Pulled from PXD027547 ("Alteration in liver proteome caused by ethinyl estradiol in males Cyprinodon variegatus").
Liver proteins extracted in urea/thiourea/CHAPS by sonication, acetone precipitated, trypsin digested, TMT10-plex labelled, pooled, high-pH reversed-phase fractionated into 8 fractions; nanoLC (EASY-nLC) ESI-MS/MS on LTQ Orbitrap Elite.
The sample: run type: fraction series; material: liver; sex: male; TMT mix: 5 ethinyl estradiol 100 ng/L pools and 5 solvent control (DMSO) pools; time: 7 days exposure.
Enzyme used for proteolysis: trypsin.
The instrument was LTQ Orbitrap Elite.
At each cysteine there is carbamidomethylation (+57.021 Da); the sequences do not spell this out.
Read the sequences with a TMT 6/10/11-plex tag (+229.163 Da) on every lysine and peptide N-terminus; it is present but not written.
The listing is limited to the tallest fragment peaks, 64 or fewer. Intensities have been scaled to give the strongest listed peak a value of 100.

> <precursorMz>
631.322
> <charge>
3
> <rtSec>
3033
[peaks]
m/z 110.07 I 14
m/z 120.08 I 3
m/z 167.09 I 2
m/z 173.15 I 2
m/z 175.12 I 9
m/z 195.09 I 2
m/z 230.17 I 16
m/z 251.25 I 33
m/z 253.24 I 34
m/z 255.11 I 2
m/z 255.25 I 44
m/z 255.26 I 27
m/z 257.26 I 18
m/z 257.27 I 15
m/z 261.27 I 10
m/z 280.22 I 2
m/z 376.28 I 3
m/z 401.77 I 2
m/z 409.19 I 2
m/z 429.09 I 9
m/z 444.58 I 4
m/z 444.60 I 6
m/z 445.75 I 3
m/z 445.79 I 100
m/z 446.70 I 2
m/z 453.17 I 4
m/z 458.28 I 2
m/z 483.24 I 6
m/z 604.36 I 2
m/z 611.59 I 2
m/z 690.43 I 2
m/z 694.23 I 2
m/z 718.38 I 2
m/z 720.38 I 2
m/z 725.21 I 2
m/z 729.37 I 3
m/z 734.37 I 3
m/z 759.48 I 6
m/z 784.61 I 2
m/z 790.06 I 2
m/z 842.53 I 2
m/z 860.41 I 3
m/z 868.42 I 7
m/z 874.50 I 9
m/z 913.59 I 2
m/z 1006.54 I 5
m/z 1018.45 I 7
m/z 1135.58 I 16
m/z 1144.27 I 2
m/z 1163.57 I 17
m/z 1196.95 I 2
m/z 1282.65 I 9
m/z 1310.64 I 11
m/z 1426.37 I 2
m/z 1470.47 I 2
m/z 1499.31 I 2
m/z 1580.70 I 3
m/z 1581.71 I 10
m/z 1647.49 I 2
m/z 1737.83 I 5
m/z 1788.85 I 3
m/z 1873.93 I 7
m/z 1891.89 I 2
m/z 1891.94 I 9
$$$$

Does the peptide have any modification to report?
None to report.

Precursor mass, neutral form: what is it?
Using (m/z − 1.00728) × 3, the mass is 1890.944 Da.

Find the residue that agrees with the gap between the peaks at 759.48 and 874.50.
Gap 115.02: aspartate (D), residue mass 115.03.

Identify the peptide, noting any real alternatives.
1) KGDDCEFVGHNR [99%]

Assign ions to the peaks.
1163.57 is b6, 230.17 is whole tag, 1135.58 is a6, 110.07 is imm H, 1310.64 is b7, 1891.94 is parent, 874.50 is b4, 1282.65 is a7, 175.12 is y1, 1018.45 is y8, 483.24 is y4, 759.48 is b3, 120.08 is imm F, 729.37 is y6, 409.19 is y3-NH3

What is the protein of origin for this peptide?
Elongation factor Tu (A0A3Q2GD18), residues 281 to 292 (other genes whose proteins hold it: 1).

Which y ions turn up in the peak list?
y1, y4, y6 and y8.

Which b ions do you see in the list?
b3, b4, b6 and b7.

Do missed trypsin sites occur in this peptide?
1 left uncut: after K1.